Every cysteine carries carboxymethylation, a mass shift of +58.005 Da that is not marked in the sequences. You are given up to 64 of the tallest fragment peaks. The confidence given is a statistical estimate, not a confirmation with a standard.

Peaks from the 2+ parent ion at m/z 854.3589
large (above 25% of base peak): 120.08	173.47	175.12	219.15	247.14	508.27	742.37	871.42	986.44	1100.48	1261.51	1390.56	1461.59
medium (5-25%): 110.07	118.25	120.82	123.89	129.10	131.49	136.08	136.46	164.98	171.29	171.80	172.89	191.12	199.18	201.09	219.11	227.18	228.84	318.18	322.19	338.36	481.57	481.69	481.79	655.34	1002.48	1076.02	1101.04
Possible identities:
1) VFAECNDESFWFR	99%
Molecular formula: C78H102N18O24S
Precursor error: -0.2 ppm
From protein: OCIA domain-containing protein 1 (OCIAD1, Q9NX40)
Stretches of unproven order: V1-F2
Peaks accounted for:
175.12 y1
322.19 y2
508.27 y3
655.34 y4
742.37 y5
871.42 y6
986.44 y7
1100.48 y8
1261.51 y9
1390.56 y10
1461.59 y11
247.14 b2
318.18 b3
219.15 a2
191.12 FA-CO internal
201.09 AE internal
219.11 FA internal
120.08 Imm-F

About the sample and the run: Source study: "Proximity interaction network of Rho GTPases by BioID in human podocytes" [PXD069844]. Organism: Homo sapiens. Experimental condition: material: immortalized podocytes, streptavidin pulldown; treatment: BioID bait Cdc42; genotype: wild type. Cleavage enzyme: trypsin. Acquisition instrument: Orbitrap Fusion.